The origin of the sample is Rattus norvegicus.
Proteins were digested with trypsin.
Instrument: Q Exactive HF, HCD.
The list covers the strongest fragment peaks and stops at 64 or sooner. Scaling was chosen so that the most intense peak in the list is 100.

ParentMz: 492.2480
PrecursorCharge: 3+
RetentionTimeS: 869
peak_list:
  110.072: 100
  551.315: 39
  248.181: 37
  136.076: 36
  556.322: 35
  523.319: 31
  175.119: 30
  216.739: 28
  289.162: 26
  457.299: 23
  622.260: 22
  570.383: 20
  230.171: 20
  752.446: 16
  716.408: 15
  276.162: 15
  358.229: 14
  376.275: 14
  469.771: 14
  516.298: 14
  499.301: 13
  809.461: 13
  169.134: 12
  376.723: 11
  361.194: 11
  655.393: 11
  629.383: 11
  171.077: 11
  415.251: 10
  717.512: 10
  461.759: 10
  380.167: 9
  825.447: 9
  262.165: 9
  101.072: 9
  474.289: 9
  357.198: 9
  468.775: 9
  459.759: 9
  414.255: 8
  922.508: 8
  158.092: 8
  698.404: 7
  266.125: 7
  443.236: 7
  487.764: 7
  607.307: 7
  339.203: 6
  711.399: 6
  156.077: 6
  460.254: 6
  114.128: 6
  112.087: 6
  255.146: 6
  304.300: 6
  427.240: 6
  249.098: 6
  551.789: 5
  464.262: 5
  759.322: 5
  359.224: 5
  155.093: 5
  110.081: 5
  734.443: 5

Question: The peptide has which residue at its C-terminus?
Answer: Arginine, written R.

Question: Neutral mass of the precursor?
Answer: The expression (m/z − 1.00728) × 3 evaluates to 1473.722 Da.

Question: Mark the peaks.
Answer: y1 +R = 175.119; y2 +N = 289.162; y5 +MSD = 622.260; y6 +H = 759.322; y6 2+ = 380.167; b2 +[TMT6plex]-NA = 415.251; b3 +T = 516.298; b4 +L = 629.383; b5 +S = 716.408; b6 2+ +H = 427.240; y1-NH3 = 158.092; b5-H2O = 698.404; imm(H) = 110.072; imm(R-NH3) = 112.087; intact tag = 230.171

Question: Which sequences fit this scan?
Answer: [TMT6plex]-NATLSHMSDNR
Certainty: 0.99